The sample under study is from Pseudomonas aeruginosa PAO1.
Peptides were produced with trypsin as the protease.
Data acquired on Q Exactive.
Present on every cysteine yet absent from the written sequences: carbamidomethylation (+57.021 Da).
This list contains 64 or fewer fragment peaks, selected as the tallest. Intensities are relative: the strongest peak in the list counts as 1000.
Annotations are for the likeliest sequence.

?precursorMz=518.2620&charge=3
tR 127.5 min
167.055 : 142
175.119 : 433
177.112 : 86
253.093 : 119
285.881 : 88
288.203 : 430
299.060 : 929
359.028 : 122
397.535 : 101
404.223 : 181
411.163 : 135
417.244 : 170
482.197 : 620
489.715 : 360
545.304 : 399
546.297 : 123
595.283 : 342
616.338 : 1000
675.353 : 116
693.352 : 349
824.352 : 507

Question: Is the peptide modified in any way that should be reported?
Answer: Negative.

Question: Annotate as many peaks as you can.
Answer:
mz,ion
175.119,y1
288.203,y2
417.244,y3
545.304,y4
616.338,y5
253.093,b2
411.163,b4
482.197,b5
595.283,b6
824.352,b8

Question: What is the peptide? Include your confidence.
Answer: DHSAALNDLAQELR
ID confidence: almost certain
Other candidates: none found